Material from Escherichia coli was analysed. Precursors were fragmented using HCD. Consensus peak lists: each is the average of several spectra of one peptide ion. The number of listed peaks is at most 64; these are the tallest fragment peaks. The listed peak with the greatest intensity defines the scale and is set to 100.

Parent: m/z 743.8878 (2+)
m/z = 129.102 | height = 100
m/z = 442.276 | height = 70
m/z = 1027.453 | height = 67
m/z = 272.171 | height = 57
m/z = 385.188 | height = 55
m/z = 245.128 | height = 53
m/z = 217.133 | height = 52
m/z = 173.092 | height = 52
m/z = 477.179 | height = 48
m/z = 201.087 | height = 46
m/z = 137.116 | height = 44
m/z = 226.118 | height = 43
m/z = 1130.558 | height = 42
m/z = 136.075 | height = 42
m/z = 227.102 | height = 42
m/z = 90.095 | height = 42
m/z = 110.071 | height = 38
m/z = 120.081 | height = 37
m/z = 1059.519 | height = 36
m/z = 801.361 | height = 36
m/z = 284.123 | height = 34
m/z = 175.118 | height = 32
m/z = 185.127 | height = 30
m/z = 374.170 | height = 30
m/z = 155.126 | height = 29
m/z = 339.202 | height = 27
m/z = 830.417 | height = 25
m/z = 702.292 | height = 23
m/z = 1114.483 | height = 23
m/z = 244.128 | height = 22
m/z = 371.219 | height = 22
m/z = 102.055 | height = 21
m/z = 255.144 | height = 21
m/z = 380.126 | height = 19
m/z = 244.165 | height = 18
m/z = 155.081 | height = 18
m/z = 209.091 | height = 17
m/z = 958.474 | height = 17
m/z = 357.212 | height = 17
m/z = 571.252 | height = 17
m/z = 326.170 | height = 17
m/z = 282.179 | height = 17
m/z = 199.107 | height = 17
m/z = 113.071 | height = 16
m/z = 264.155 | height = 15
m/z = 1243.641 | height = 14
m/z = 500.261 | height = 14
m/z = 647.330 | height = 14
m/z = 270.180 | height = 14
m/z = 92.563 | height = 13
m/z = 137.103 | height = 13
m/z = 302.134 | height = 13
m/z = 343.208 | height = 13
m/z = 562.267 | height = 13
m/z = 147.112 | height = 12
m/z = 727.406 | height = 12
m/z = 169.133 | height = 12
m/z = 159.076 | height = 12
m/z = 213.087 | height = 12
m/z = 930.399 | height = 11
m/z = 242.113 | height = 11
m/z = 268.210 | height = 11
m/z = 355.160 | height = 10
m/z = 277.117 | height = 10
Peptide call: DKLATQCGLDVAPR
Probability: 0.99
Other possibilities: n/a
Modified residues: none | Molecular formula: C62H107N19O21S | Order not fixed by the main ion series: D1-K2, G8-D10
Identified fragments: 175.118 y1, 226.118 b2-H2O, 227.102 b2-NH3, 244.128 b2, 255.144 y2-NH3, 272.171 y2, 339.202 b3-H2O, 343.208 y3, 357.212 b3, 442.276 y4, 727.406 y7, 830.417 y8, 958.474 y9, 1059.519 y10, 1130.558 y11, 1243.641 y12